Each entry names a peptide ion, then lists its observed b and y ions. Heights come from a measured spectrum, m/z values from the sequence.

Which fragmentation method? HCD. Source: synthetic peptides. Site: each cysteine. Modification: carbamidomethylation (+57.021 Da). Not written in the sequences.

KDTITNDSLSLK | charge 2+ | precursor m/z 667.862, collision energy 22
147.113; 17% = y1
244.129; 25% = b2
260.197; 6% = y2
347.229; 5% = y3
458.261; 19% = b4
547.345; 29% = y5
776.415; 17% = y7
788.378; 21% = b7
877.463; 65% = y8
990.547; 16% = y9
1075.527; 15% = b10
1091.594; 62% = y10
1188.611; 26% = b11
1206.621; 100% = y11

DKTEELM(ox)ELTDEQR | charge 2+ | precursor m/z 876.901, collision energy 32
175.119; 100% = y1
244.129; 74% = b2
303.178; 47% = y2
345.177; 35% = b3
432.220; 61% = y3
648.295; 83% = y5
761.379; 71% = y6
890.421; 61% = y7
1037.457; 59% = y8
1150.541; 68% = y9
1279.583; 35% = y10

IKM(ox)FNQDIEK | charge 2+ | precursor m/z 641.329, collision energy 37
147.113; 79% = y1
242.186; 65% = b2
276.155; 54% = y2
389.239; 52% = y3
447.213; 8% = b7++
504.266; 41% = y4
536.290; 2% = b4
584.787; 34% = y9++
632.325; 24% = y5
650.333; 3% = b5
746.368; 51% = y6
893.419; 100% = b7
893.436; 100% = y7
1040.472; 42% = y8

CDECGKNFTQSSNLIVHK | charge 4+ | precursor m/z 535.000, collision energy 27
147.113; 22% = y1
276.065; 15% = b2
284.172; 43% = y2
383.240; 94% = y3
496.324; 100% = y4
506.187; 13% = b8++
513.291; 14% = y9++
556.710; 49% = b9++
578.298; 14% = y15+++
609.408; 56% = y5
620.740; 19% = b10++
664.256; 20% = b11++
723.451; 58% = y6
764.793; 24% = b13++
810.483; 52% = y7
897.515; 24% = y8

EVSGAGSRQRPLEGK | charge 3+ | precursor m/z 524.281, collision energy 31
147.113; 3% = y1
204.134; 10% = y2
229.118; 9% = b2
564.318; 9% = y10++
619.834; 5% = b12++
628.347; 14% = y12++
671.863; 100% = y13++
684.355; 7% = b13++
712.866; 8% = b14++
721.397; 4% = y14++

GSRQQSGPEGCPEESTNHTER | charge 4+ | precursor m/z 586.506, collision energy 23
322.659; 7% = b6++
351.170; 15% = b7++
400.514; 10% = y10+++
453.858; 6% = y11+++
464.218; 22% = b9++
492.728; 7% = b10++
548.230; 84% = y14+++
557.279; 11% = b5
567.237; 30% = y15+++
572.744; 27% = b11++
596.248; 12% = y16+++
600.268; 100% = y10++
644.311; 13% = b6
680.283; 18% = y11++
701.333; 40% = b7
708.794; 42% = y12++
750.313; 6% = b14++
773.315; 20% = y13++
821.842; 53% = y14++
850.352; 16% = y15++
893.868; 9% = y16++

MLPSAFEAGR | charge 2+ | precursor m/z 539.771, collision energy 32
175.119; 4% = y1
245.132; 11% = b2
303.178; 8% = y3
417.709; 100% = y8++
432.220; 7% = y4
474.251; 3% = y9++
579.289; 19% = y5
650.326; 29% = y6
737.358; 55% = y7
834.410; 90% = y8

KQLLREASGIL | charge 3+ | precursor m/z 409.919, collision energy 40
132.102; 52% = y1
245.186; 13% = y2
373.214; 11% = y7++
420.259; 4% = b7++
429.756; 42% = y8++
463.775; 4% = b8++
486.298; 26% = y9++
745.420; 5% = y7
858.504; 30% = y8
971.588; 100% = y9

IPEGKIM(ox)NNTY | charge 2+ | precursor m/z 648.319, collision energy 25
182.081; 3% = y1
211.144; 5% = b2
283.129; 6% = y2
340.187; 3% = b3
397.172; 1% = y3
450.236; 1% = b8++
478.729; 1% = y8++
507.258; 3% = b9++
511.215; 2% = y4
525.303; 2% = b5
543.250; 1% = y9++
557.782; 11% = b10++
591.777; 100% = y10++
638.387; 2% = b6
658.250; 2% = y5
771.334; 1% = y6
785.423; 2% = b7
899.466; 3% = b8
956.451; 8% = y8
1013.508; 4% = b9
1085.493; 11% = y9
1114.556; 1% = b10
1182.546; 9% = y10

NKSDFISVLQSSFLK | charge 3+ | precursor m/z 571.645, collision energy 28
147.113; 31% = y1
407.265; 12% = y3
411.740; 27% = y7++
494.297; 24% = y4
581.329; 69% = y5
592.273; 56% = b5
692.380; 23% = y12++
705.357; 31% = b6
709.388; 100% = y6
792.389; 33% = b7
822.472; 87% = y7
891.457; 75% = b8
1008.572; 37% = y9

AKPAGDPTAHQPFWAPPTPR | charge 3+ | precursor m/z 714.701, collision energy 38
175.119; 9% = y1
200.139; 22% = b2
272.172; 13% = y2
284.166; 10% = y5++
297.192; 1% = b3
373.219; 1% = y3
470.272; 16% = y4
537.770; 1% = b11++
540.278; 2% = b6
567.325; 100% = y5
638.362; 38% = y6
738.378; 2% = b8
801.912; 8% = y14++
809.415; 2% = b9
824.441; 28% = y7
923.455; 3% = y17++
946.474; 3% = b10
971.510; 10% = y8
971.982; 4% = y18++
1068.562; 99% = y9
1196.621; 14% = y10
1333.680; 9% = y11
1404.717; 3% = y12
1505.765; 2% = y13
1602.818; 3% = y14

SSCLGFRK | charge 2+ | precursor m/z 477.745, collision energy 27
147.113; 30% = y1
175.071; 17% = b2
303.214; 4% = y2
335.102; 28% = b3
390.713; 80% = y6++
434.229; 37% = y7++
448.186; 3% = b4
450.282; 7% = y3
507.304; 100% = y4
620.388; 51% = y5
780.419; 42% = y6
808.377; 8% = b7
867.451; 4% = y7

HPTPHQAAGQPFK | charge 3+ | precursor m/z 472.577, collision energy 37
147.113; 42% = y1
235.119; 98% = b2
285.643; 8% = b5++
294.181; 19% = y2
336.167; 20% = b3
349.672; 33% = b6++
385.191; 44% = b7++
391.234; 100% = y3
420.709; 24% = b8++
433.219; 22% = b4
449.220; 19% = b9++
492.257; 15% = y9++
513.249; 13% = b10++
540.783; 18% = y10++
570.278; 30% = b5
576.314; 16% = y5
647.351; 21% = y6
718.388; 26% = y7
846.447; 13% = y8

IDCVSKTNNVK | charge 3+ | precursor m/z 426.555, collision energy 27
147.113; 4% = y1
229.118; 6% = b2
246.181; 1% = y2
288.161; 1% = y5++
352.208; 1% = y6++
360.224; 1% = y3
389.149; 2% = b3
395.725; 4% = y7++
445.259; 6% = y8++
474.267; 1% = y4
488.217; 1% = b4
525.274; 32% = y9++
566.277; 1% = b10++
575.315; 6% = y5
582.788; 100% = y10++
703.410; 2% = y6
790.442; 11% = y7
889.510; 3% = y8
1032.478; 1% = b9